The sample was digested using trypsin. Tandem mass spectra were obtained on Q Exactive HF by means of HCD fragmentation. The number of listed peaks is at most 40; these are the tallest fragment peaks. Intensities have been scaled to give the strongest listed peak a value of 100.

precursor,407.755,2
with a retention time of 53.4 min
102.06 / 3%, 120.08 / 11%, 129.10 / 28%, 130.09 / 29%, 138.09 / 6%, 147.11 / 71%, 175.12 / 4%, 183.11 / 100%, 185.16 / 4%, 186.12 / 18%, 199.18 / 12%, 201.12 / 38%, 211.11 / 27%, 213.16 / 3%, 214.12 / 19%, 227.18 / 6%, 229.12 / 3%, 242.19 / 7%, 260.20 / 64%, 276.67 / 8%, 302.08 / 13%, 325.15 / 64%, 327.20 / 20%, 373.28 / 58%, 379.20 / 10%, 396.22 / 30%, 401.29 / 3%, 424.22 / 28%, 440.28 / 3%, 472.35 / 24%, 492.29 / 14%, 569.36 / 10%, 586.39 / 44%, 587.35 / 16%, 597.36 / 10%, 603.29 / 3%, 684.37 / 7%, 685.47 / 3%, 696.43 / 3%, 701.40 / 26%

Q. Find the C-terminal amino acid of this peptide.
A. Lysine, K.

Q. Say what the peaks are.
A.
  147.11 y1 +K
  260.20 y2 +I
  373.28 y3 +I
  472.35 y4 +V
  586.39 y5 +N
  685.47 y6 +V
  229.12 b2 +EV
  129.10 y1-H2O
  130.09 y1-NH3
  242.19 y2-H2O
  569.36 y5-NH3
  211.11 b2-H2O
  325.15 b3-H2O
  424.22 b4-H2O
  102.06 a1
  201.12 a2
  185.16 internal-VI-CO
  186.12 internal-VN-CO
  199.18 internal-II-CO
  213.16 internal-VI
  214.12 internal-VN
  227.18 internal-II
  327.20 internal-NVI
  440.28 internal-NVII

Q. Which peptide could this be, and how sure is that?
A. EVNVIIK (prob. 99%)

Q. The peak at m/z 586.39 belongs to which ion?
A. Ion y5 is the peak at m/z 586.39: the last 5 residues (NVIIK), charge 1+.